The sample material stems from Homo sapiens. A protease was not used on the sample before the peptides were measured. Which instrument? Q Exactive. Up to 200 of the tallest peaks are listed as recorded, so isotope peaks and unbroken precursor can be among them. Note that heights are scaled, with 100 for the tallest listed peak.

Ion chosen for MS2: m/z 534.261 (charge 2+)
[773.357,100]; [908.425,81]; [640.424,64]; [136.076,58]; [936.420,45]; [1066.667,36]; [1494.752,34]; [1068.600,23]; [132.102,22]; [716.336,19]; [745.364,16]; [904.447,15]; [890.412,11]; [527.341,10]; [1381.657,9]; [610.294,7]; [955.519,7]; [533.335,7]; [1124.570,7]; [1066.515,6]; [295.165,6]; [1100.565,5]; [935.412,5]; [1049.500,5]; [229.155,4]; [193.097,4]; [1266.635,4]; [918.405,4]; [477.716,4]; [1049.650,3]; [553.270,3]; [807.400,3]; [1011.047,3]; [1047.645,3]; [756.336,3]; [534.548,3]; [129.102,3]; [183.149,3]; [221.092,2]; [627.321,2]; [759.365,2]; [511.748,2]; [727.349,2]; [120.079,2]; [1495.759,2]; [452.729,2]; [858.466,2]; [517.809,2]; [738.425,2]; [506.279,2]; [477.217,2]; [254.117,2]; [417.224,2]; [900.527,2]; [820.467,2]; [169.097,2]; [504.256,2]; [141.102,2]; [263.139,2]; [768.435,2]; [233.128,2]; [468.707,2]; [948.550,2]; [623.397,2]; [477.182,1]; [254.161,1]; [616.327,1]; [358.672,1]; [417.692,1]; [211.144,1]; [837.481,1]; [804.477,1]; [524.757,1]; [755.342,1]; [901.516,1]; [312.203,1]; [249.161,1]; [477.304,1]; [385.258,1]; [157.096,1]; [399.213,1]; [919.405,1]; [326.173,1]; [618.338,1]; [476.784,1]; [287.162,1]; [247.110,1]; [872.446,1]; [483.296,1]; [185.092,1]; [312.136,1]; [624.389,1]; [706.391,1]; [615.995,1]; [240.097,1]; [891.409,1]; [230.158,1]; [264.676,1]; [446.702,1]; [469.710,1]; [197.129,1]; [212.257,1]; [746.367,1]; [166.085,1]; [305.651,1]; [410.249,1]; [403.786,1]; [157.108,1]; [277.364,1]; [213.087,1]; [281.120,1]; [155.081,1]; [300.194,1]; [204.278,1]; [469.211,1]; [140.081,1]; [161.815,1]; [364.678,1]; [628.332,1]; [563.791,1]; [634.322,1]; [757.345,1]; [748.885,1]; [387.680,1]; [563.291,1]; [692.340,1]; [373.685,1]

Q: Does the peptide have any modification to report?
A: No modifications to list.

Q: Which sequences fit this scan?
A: YPRSPDGYL 0.99

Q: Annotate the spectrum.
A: {"773.36": "b7", "908.43": "a8", "136.08": "imm. Y", "936.42": "b8", "132.10": "y1", "716.34": "b6", "745.36": "a7", "904.45": "y8", "610.29": "internal PRSPDG", "295.17": "y2", "193.10": "internal GY-CO", "918.41": "b8-H2O", "553.27": "internal PRSPD", "807.40": "y7", "756.34": "b7-NH3", "221.09": "internal GY", "452.73": "y8^2", "417.22": "b3", "504.26": "b4", "233.13": "a2", "254.16": "internal PR", "358.67": "b6^2", "755.34": "b7-H2O", "157.10": "internal SP-CO", "399.21": "b3-H2O", "919.41": "b8-H2O M+1", "185.09": "internal SP", "746.37": "a7 M+1", "213.09": "internal PD", "757.35": "b7-NH3 M+1"}